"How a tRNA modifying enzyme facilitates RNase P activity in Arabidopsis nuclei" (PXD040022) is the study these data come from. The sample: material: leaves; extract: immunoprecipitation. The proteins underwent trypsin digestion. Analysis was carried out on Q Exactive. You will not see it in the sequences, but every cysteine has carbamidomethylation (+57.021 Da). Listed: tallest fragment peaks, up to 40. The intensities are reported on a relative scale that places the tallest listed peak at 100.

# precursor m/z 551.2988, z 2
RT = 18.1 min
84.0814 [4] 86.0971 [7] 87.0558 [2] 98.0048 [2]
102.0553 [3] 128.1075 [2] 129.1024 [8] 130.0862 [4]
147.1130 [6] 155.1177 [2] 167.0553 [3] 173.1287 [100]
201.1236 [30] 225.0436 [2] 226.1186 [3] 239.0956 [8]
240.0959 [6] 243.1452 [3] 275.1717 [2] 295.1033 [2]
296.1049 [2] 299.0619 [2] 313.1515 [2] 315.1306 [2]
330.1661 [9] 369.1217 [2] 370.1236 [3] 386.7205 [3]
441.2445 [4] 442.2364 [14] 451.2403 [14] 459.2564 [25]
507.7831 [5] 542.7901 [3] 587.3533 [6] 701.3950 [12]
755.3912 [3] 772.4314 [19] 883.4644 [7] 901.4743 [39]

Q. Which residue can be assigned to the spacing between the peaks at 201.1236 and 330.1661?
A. They sit 129.0425 apart, and that matches glutamate (E) (residue mass 129.0426).

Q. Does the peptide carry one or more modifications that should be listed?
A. No, none to report.

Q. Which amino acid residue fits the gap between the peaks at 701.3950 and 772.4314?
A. The step is 71.0364; alanine (A) has residue mass 71.0371 and matches it.

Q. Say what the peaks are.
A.
147.1130 y1
275.1717 y3
459.2564 y5
587.3533 y6
701.3950 y7
772.4314 y8
386.7205 y8++
901.4743 y9
451.2403 y9++
507.7831 y10++
201.1236 b2
330.1661 b3
129.1024 y1-H2O
130.0862 y1-NH3
441.2445 y5-H2O
883.4644 y9-H2O
173.1287 a2
542.7901 parent-NH3++
243.1452 internal NK
313.1515 internal PSGA
315.1306 internal EAN
84.0814 imm(K-NH3)
86.0971 imm(L/I)
87.0558 imm(N)
102.0553 imm(E)

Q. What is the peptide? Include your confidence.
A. SIEANKPSGAK
Posterior probability: 0.99
Next best: nothing close

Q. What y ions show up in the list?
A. y1, y3, y5, y6, y7, y8, y9 and y10.

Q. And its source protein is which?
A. Ribosomal protein (LOC104235851, A0A1U7X7B8, Nicotiana sylvestris), residues 298 to 308 (shared; other genes: 1).